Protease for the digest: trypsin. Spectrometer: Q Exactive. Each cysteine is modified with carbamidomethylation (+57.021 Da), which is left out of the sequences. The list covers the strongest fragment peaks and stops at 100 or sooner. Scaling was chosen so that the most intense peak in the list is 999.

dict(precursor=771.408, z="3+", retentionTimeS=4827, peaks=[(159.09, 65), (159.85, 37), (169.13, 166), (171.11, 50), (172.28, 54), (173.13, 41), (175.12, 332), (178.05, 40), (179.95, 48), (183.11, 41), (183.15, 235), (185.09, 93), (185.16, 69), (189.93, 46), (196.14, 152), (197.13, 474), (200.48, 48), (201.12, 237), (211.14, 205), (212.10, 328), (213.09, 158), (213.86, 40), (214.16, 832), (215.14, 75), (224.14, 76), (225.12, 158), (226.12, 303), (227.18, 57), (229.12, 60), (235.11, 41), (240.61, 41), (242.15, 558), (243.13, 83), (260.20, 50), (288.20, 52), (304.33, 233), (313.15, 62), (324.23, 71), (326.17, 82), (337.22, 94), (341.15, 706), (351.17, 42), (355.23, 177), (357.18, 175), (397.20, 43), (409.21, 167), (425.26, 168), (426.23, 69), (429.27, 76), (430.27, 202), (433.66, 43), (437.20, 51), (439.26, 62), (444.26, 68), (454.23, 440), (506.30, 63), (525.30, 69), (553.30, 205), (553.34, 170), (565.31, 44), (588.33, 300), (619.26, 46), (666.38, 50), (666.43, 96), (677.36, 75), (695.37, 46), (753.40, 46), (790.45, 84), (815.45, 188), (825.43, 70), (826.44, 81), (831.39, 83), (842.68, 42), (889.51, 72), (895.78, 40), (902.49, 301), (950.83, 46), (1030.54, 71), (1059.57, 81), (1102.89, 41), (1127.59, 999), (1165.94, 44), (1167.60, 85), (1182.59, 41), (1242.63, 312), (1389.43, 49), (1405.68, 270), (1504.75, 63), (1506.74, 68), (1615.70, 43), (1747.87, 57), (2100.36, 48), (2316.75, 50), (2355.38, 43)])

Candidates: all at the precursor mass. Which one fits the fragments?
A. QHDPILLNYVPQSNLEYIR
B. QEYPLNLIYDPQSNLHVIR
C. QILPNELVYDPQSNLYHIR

Choice C (QILPNELVYDPQSNLYHIR). The b and y ions that match come to 3 for A, 2 for B and 14 for C.

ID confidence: confident
Ion assignments:
y1+ 175.12
y2+ 288.20
y3+ 425.26
y4+ 588.33
y6+ 815.45
y7+ 902.49
y8+ 1030.54
y9+ 1127.59
y10+ 1242.63
y11+ 1405.68
y12+ 1504.75
b2+ 242.15
b3+ 355.23
b6+ 695.37
b2-H2O+ 224.14
b2-NH3+ 225.12
b3-H2O+ 337.22
b6-H2O+ 677.36
b7-H2O+ 790.45
b8-H2O+ 889.51
b10-H2O+ 1167.60
a2+ 214.16
internal LP-CO 183.15
internal DP-CO 185.09
internal LP 211.14
internal PN 212.10
internal DP 213.09
internal EL-CO 215.14
internal PQ 226.12
internal IL 227.18
internal EL 243.13
internal PQS 313.15
internal ILP 324.23
internal PNE 341.15
internal NEL 357.18
internal LPNE 454.23
internal PNELV 553.30